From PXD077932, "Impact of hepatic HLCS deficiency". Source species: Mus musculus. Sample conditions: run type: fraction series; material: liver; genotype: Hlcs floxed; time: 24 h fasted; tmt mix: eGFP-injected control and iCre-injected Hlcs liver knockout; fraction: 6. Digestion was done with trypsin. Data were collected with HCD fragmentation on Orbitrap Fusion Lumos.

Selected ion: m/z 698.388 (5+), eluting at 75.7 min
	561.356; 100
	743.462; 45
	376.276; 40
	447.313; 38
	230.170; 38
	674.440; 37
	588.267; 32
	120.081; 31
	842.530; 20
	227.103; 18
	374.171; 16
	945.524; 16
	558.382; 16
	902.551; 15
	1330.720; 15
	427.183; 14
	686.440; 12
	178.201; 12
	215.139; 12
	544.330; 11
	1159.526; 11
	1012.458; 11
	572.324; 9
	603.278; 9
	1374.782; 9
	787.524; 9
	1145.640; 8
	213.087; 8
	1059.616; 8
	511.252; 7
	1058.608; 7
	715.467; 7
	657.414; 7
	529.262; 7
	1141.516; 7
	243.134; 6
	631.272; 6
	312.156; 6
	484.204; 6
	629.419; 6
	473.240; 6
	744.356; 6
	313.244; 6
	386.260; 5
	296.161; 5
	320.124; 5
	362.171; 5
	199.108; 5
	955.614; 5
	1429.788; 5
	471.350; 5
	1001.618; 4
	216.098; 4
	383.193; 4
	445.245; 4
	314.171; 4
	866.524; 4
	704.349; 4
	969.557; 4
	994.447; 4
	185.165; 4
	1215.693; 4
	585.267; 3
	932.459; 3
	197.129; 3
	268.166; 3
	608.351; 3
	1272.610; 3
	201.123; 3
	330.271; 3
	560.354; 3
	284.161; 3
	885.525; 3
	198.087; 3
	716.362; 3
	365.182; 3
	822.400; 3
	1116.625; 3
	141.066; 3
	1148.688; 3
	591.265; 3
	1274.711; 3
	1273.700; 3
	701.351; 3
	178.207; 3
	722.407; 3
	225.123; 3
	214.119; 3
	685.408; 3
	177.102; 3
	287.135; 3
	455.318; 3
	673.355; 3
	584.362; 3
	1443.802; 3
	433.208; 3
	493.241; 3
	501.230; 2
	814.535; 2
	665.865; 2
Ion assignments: 561.356 y(3); 376.276 y(1); 447.313 y(2); 230.170 intact tag; 674.440 y(4); 588.267 int PEFVD; 120.081 imm. F; 227.103 int PE; 374.171 int PEF; 558.382 int SLK(+229.16); 902.551 y(6); 427.183 int PDVD; 215.139 a(2); 544.330 y(3)-NH3; 1159.526 b(11); 1012.458 b(10); 1374.782 y(10); 787.524 y(5); 213.087 int PD; 511.252 b(5)-H2O; 657.414 y(4)-NH3; 529.262 b(5); 1141.516 b(11)-H2O; 243.134 b(2); 631.272 int PDVDGF; 312.156 int PDV; 484.204 int PDVDG; 629.419 int ASLK(+229.16); 473.240 int PEFV; 296.161 b(3)-H2O; 320.124 int DGF; 362.171 int FVD; 199.108 int PE-CO; 471.350 int LK(+229.16); 1001.618 y(7); 216.098 int SQ; 383.193 b(4)-H2O; 314.171 b(3); 866.524 y(11)++; 994.447 b(10)-H2O; 1272.610 b(12); 201.123 int SL; 885.525 y(6)-NH3; 198.087 int SQ-H2O; 822.400 b(8)-H2O; 1148.688 y(8); 701.351 int PEFVDI; 225.123 b(2)-H2O; 214.119 int VGG; 287.135 int ASQ; 455.318 int K(+229.16)P; 584.362 int K(+229.16)PE; 433.208 int DGFL
Interpretation: ELASQPDVDGFLVGGASLK(+229.16)PEFVDIINAK(+229.16)
Estimated probability: 0.99
Competing matches: none
Formula: C153[13C]8H257N35[15N]2O48; Calculated monoisotopic mass: 3486.9016 Da; Share of listed intensity explained: 68%; Protein: Triosephosphate isomerase (Tpi1, P17751); Organism: Mus musculus; Precursor neutral mass: 3486.904 Da